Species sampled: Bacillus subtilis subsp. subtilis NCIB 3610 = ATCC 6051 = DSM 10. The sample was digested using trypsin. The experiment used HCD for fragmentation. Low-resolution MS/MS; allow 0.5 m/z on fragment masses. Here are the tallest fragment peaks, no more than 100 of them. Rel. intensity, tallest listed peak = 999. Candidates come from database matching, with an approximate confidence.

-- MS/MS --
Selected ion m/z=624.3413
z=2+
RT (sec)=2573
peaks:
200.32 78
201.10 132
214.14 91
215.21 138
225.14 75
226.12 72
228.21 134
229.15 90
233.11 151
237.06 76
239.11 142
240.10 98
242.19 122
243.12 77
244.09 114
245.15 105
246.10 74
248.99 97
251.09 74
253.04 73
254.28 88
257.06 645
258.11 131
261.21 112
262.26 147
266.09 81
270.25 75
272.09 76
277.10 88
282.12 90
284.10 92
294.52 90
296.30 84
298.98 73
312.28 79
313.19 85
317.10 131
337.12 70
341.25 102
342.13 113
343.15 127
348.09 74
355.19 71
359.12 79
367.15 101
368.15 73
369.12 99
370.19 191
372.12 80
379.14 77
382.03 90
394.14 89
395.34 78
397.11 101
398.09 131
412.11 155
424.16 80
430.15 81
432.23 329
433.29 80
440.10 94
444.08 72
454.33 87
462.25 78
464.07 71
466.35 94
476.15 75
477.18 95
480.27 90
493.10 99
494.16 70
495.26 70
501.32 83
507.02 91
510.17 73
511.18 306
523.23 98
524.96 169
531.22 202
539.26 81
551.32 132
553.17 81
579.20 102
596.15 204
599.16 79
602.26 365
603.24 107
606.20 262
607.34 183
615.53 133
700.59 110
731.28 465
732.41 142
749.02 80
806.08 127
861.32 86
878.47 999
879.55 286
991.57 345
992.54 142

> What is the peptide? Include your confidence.
- GAQIFEAVGISR | very strong

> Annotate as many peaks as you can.
y8 = 878.47, b3 = 257.06, y7 = 731.28, y6 = 602.26, y9 = 991.57, y4 = 432.23, y8 isotope = 879.55, y5 = 531.22, b4 = 370.19, y2 = 262.26, y7 isotope = 732.41, y9 isotope = 992.54, b3-H2O = 239.11, parent-H2O++ = 615.53, y2-H2O = 244.09, y6 isotope = 603.24, y4 isotope = 433.29

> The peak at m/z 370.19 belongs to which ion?
At m/z 370.19: b4, corresponding to the first 4 residues (GAQI), charge 1+.

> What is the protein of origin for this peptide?
Glutamate synthase [NADPH] large chain (gltA, P39812), residues 731 to 742.